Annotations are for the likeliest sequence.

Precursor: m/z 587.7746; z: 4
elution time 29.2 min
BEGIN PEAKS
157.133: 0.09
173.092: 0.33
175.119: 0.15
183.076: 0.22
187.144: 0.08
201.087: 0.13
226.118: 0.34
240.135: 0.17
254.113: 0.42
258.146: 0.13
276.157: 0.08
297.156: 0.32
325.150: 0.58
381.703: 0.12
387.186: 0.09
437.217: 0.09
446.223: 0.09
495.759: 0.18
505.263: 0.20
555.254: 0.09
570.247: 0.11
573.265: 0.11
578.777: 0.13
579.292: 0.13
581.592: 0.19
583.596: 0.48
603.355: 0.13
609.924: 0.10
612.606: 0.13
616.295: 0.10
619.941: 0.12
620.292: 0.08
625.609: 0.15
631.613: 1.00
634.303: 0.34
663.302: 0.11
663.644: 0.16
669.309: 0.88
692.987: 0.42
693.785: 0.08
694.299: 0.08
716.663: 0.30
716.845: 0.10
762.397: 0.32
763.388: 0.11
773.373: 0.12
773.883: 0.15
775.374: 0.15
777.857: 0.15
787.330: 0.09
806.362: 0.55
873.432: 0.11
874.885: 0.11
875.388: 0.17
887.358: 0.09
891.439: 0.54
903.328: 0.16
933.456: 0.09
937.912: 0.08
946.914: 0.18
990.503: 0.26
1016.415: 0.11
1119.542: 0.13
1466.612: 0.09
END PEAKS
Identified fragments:
276.157  y2
505.263  y4
634.303  y5
762.397  y6
381.703  y6^2
891.439  y7
446.223  y7^2
990.503  y8
495.759  y8^2
1119.542  y9
777.857  y13^2
806.362  y14^2
874.885  y15^2
583.596  y15^3
612.606  y16^3
946.914  y17^2
631.613  y17^3
669.309  y18^3
692.987  y19^3
716.663  y20^3
201.087  b2
258.146  y2-H2O
387.186  y3-NH3
616.295  y5-H2O
873.432  y7-H2O
437.217  y7-H2O^2
937.912  y17-H2O^2
183.076  b2-H2O
254.113  b3-H2O
325.150  b4-H2O
173.092  a2
875.388  y15^2 iso1
Top candidate: EAAALGSHGSC[Carbamidomethyl]STEVEKETQEK
Reliability: 0.99
Formula: C94H154N28O40S; Explained intensity: 68%; Measured neutral mass: 2347.069 Da; Stretches of unproven order: E1-A2, S10-T13, T19-Q20, E21-K22

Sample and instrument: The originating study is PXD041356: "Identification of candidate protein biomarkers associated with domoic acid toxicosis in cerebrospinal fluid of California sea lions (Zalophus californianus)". Source organism: Zalophus californianus. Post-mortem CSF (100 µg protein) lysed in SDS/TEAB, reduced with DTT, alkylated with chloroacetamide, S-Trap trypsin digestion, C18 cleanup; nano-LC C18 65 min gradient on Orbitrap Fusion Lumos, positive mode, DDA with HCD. Recorded for this sample: material: cerebrospinal fluid; setting: stranded animals in rehabilitation, collected post-mortem. Proteolysis: trypsin. The measurements were made on Orbitrap Fusion Lumos.